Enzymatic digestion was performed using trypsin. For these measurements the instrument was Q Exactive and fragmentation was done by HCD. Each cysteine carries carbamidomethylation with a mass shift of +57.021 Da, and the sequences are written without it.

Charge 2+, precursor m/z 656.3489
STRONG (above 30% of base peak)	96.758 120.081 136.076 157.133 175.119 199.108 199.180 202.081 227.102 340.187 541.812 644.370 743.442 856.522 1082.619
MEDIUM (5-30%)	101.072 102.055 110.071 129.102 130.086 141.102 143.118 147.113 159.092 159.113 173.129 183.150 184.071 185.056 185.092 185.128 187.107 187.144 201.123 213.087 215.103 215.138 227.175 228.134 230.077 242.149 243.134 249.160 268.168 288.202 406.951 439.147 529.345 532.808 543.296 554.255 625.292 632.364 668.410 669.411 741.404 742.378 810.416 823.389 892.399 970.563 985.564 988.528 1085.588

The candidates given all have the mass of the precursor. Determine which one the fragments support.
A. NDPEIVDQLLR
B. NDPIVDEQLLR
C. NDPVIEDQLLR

A; NDPEIVDQLLR.

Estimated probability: 99%
Ion assignments: 101.072 = imm. Q; 102.055 = imm. E; 175.119 = y1; 202.081 = a2; 230.077 = b2; 288.202 = y2; 340.187 = int PEI; 439.147 = b4-NH3; 529.345 = y4; 532.808 = y9-H2O++; 541.812 = y9++; 644.370 = y5; 743.442 = y6; 856.522 = y7; 985.564 = y8; 1082.619 = y9